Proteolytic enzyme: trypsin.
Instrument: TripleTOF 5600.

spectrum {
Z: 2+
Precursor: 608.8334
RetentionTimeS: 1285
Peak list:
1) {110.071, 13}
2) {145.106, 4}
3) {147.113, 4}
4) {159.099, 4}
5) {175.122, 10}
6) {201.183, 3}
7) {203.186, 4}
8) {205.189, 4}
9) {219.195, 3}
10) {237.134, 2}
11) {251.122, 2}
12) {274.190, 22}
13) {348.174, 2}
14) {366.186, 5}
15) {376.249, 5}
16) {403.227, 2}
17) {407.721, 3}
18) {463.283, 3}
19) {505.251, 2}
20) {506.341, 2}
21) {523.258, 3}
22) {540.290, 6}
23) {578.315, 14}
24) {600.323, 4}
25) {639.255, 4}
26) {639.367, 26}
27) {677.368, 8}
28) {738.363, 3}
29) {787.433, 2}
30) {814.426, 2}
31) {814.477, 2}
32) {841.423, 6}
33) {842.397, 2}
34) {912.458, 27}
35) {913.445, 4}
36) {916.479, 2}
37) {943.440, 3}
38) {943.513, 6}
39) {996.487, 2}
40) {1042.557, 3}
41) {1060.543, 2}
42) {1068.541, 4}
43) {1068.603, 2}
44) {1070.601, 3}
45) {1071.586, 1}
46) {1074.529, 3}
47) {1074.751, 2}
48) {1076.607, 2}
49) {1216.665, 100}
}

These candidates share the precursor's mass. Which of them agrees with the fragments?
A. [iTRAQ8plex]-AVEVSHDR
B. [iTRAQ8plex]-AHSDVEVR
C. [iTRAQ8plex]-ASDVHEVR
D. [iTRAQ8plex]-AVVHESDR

Best fit: C
Matched b and y fragment ions: 4 for A, 8 for B, 13 for C and 4 for D.

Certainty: 0.99
Peak assignments: 110.07 is imm H | 175.12 is y_1 | 274.19 is y_2 | 376.25 is b_1 | 403.23 is y_3 | 407.72 is b_5++ | 463.28 is b_2 | 523.26 is y_4-NH3 | 540.29 is y_4 | 578.32 is b_3 | 600.32 is p-NH3++ | 639.37 is y_5 | 677.37 is b_4 | 814.43 is b_5 | 841.42 is y_7 | 1042.56 is b_7 | 1216.67 is p